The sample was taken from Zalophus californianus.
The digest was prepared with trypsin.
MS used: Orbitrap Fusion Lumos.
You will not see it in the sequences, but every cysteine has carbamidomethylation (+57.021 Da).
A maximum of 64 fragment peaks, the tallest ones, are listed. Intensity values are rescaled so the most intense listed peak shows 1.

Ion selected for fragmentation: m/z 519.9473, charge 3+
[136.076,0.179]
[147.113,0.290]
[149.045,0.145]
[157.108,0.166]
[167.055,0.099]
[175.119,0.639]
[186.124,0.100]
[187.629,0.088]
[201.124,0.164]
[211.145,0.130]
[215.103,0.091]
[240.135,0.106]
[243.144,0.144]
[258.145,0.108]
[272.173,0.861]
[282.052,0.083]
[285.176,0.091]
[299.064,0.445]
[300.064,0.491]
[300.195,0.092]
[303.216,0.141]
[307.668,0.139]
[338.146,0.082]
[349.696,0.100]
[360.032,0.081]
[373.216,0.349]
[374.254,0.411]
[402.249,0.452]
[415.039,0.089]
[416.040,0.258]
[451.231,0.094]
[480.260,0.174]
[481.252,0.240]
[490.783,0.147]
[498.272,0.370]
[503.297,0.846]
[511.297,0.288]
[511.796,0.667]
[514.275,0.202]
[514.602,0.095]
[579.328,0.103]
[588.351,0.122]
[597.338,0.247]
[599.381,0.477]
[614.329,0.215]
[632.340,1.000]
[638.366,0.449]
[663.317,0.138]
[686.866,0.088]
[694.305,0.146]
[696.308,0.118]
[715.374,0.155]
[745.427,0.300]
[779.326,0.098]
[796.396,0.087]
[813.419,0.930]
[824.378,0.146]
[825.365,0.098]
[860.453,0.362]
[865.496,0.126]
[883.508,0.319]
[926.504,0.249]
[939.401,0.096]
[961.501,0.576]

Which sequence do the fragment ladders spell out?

Precursor m/z = 519.9473, charge = 3+, neutral mass = 1556.820 Da.

y series, read from the C-terminus, starting from water plus a proton (19.018):
y1 175.119: +156.101 = R
y2 303.216: +128.097 = K
y3 374.254: +71.038 = A
y4 503.297: +129.043 = E
y5 632.340: +129.043 = E
y6 745.427: +113.087 = L/I
y7 860.453: +115.026 = D
y8 961.501: +101.048 = T
The whole peptide (MH+) lies 596.33 above the last y ion, matching residues not identified by this step

b-ion ladder, read starting at the N-terminus, from a single proton (1.007):
b2 186.124: +185.117 = tentatively G + K, order unknown
b 498.272: +312.148 = residues not identified by this step
b 597.338: +99.066 = V
b 813.419: +216.081 = tentatively D + T, or E + S, order unknown
b 926.504: +113.085 = L/I

Putting the steps together: [185.117 Da][312.148 Da]VTDLEEAKR. This is not a full sequence. Any L could be I.

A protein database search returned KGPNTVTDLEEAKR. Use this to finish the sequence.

The gap of 185.117 is KG, calculated 185.116.
The gap of 312.148 is PNT, calculated 312.143.
Whole peptide: calculated 1556.816 Da, measured 1556.820.

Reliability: near certain, 99%
Peaks accounted for: 175.119 y1 +R, 303.216 y2 +K, 374.254 y3 +A, 187.629 y3²⁺, 503.297 y4 +E, 632.340 y5 +E, 745.427 y6 +L, 373.216 y6²⁺, 860.453 y7 +D, 961.501 y8 +T, 481.252 y8²⁺, 686.866 y12²⁺, 715.374 y13²⁺ +G, 186.124 b2 +KG, 498.272 b5 +PNT, 597.338 b6 +V, 349.696 b7²⁺ +T, 813.419 b8 +D, 926.504 b9 +L, 157.108 y1-H2O, 243.144 y4-H2O²⁺, 614.329 y5-H2O, 307.668 y5-H2O²⁺, 480.260 b5-H2O, 579.328 b6-H2O, 796.396 b8-NH3, 514.275 precursor-NH3³⁺, 201.124 int(TV)